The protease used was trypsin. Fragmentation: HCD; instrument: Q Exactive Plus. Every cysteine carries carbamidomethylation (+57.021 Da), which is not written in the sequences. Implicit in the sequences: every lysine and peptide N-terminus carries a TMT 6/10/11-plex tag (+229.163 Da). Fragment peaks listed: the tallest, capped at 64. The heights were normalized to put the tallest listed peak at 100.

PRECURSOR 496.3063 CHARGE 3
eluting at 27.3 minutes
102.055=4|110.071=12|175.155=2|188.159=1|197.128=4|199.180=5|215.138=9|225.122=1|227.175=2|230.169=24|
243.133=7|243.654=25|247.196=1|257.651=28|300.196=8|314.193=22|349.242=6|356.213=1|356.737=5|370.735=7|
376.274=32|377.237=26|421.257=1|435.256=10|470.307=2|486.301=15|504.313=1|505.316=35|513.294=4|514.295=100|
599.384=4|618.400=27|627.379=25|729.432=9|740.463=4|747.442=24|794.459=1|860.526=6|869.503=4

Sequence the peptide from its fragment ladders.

The neutral mass is 1485.897 Da for the 3+ precursor at m/z 496.3063.

y ladder, read from the C-terminal end, beginning with water plus a proton (19.018):
y1 376.274: +357.256 = K(+229.16)
y2 505.316: +129.042 = E
y3 618.400: +113.084 = L/I
y4 747.442: +129.042 = E
y5 860.526: +113.084 = L/I
The whole peptide (MH+) lies 626.38 above the last y ion, matching an unassigned stretch

Stepping through the b ions from the N-terminus, beginning from a proton (1.007):
b1 377.237: +376.230 = F with the terminal +229.16
b2 514.295: +137.058 = H
b3 627.379: +113.084 = L/I
b4 740.463: +113.084 = L/I
b5 869.503: +129.040 = E
Last b ion to MH+ minus water: 599.39 = an unassigned stretch

Calculated mass 1485.896 Da; matched peptide FHLLELEK. Telling L from I takes more than these masses.

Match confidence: almost certain
Ion assignments:
- b2, 514.295
- y2, 505.316
- y1, 376.274
- b2^2, 257.651
- y3, 618.400
- b1, 377.237
- b3, 627.379
- cleaved tag, 230.169
- y4, 747.442
- b3^2, 314.193
- a2, 486.301
- imm(H), 110.071
- b5^2, 435.256
- int LE-CO, 215.138
- y4-H2O, 729.432
- b4^2, 370.735
- int LE, 243.133
- y5, 860.526
- a1, 349.242
- int LL-CO, 199.180
- a3, 599.384
- b4, 740.463
- b5, 869.503
- imm(E), 102.055
- int LL, 227.175
- int LE-H2O, 225.122